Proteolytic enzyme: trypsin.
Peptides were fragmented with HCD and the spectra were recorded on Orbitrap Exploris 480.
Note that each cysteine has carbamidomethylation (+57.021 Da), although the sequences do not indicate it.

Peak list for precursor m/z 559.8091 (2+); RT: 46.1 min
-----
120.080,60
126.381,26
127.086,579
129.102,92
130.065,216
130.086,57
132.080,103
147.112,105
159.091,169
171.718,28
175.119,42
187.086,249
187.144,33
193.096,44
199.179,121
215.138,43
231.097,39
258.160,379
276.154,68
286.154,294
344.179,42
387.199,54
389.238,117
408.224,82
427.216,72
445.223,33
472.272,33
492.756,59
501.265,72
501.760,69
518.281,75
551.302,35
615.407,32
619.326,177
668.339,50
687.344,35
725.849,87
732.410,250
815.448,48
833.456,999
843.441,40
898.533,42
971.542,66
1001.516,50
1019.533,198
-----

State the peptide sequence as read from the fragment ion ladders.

From precursor m/z 559.8091 and charge 2+, the neutral mass comes to 1117.604 Da.

We read the y series from the C-terminus, starting from water plus a proton (19.018):
y1 147.112: +128.094 = K
y2 276.154: +129.042 = E
y3 389.238: +113.084 = L/I
y4 518.281: +129.043 = E
y5 619.326: +101.045 = T
y6 732.410: +113.084 = L/I
y7 833.456: +101.046 = T
y8 1019.533: +186.077 = W
From the end of the y ladder to the whole peptide (MH+): 99.08 = V

b ions, from the N-terminus, starting at a proton (1.007):
b2 286.154: +285.147 = a gap consistent with E + R, or V + W
b3 387.199: +101.045 = T

Peptide match VWTLTELEK; calc. mass 1117.602 Da. Caveat: nothing in these steps tells L from I.

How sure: secure
Marked peaks:
- 147.112: y1
- 276.154: y2
- 389.238: y3
- 518.281: y4
- 619.326: y5
- 732.410: y6
- 833.456: y7
- 1019.533: y8
- 286.154: b2
- 387.199: b3
- 129.102: y1-H2O
- 130.086: y1-NH3
- 815.448: y7-H2O
- 408.224: y7-H2O++
- 1001.516: y8-H2O
- 501.265: y8-H2O++
- 501.760: y8-NH3++
- 258.160: a2
- 187.144: internal-TL-CO
- 215.138: internal-TL
- 231.097: internal-TE
- 344.179: internal-LTE
- 159.091: imm(W)